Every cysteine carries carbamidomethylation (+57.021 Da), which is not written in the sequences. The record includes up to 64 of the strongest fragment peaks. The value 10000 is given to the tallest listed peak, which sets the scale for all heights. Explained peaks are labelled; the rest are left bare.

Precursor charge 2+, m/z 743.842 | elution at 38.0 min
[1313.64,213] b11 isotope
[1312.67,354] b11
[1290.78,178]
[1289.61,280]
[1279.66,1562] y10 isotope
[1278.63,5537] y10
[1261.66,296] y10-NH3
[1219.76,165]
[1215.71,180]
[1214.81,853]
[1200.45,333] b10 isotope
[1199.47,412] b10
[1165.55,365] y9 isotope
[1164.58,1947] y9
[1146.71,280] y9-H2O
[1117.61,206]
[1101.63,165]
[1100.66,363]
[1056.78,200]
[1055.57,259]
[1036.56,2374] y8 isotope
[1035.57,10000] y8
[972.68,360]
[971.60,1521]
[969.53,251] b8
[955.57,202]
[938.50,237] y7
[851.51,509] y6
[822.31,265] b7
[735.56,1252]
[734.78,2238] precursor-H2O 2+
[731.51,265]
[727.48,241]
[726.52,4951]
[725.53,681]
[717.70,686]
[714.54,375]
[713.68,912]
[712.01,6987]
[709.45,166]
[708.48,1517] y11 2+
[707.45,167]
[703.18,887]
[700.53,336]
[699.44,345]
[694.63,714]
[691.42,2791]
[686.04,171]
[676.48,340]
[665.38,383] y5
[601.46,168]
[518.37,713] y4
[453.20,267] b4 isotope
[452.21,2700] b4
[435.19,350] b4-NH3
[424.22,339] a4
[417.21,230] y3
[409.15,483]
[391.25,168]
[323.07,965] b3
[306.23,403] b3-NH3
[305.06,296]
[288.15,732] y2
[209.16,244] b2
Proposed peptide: AHNEPSWM(+15.99)TELR
Certainty: high
Modifications: oxidation on M8; Formula: C63H95N19O21S; Calculated monoisotopic mass: 1485.6671 Da; Share of listed intensity explained: 56%; Bond coverage: 11 of 11; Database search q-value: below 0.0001; Protein's organism: Staphylococcus aureus; Neutral mass: 1485.669 Da; Order taken from the database: none

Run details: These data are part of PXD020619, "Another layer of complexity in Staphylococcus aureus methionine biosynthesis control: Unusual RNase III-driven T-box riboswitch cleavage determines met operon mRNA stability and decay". Organism: Staphylococcus aureus subsp. aureus str. Newman. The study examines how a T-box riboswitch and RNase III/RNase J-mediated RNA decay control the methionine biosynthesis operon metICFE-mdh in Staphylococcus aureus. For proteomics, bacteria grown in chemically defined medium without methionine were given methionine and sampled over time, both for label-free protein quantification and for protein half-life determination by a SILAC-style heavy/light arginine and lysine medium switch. The proteins were cleaved with trypsin. Method used for fragmentation: CID. Expect fragment mass errors of up to 0.5 m/z.